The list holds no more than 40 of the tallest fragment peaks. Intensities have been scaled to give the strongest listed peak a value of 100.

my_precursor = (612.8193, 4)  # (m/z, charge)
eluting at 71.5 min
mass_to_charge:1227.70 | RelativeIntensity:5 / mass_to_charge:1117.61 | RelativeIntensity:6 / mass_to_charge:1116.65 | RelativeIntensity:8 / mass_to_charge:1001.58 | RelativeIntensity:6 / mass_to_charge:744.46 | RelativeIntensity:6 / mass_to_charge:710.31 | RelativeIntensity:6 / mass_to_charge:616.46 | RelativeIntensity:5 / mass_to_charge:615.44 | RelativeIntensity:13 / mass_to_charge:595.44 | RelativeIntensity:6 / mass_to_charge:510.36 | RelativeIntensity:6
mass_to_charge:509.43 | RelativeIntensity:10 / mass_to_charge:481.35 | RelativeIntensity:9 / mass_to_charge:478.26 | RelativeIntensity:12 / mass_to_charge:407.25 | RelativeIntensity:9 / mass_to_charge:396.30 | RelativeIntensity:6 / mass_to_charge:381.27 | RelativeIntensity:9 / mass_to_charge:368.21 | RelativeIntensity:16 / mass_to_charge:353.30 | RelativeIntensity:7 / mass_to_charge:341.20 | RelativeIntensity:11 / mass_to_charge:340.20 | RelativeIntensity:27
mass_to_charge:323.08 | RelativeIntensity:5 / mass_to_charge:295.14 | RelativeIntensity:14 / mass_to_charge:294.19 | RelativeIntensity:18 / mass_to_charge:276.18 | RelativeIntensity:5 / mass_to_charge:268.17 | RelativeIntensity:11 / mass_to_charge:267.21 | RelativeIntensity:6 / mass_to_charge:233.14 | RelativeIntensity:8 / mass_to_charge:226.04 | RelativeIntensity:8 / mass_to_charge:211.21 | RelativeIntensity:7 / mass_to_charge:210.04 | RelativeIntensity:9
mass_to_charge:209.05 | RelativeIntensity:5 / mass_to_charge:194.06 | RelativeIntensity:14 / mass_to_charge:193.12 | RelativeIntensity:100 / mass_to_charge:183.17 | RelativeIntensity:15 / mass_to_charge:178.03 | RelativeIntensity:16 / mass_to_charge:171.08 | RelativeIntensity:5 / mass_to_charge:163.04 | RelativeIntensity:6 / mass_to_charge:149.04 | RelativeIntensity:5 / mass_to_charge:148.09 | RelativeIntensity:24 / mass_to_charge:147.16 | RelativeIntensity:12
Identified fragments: {"y(1) +K": 147.16, "y(2) +F": 294.19, "y(3) +L": 407.25, "y(4) +A": 478.26, "y(5) +H": 615.44, "y(6) +E": 744.46, "y(8) +EQ": 1001.58, "y(9) +D": 1116.65, "b(2) +[Carbamidomethyl]-YF": 368.21, "b(3) +I": 481.35, "y(2)-H2O": 276.18, "y(10)-NH3": 1227.70, "a(1)": 193.12, "a(2)": 340.20, "y(5) isotope": 616.46, "y(9) isotope": 1117.61}
Proposed peptide: [Carbamidomethyl]-YFIKPLGLTNQDEQEHALFK (moderate, 75%)
Neutral mass: 2447.248 Da

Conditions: Protease: trypsin. How were the ions fragmented? By HCD. Low-resolution MS/MS; allow 0.5 m/z on fragment masses.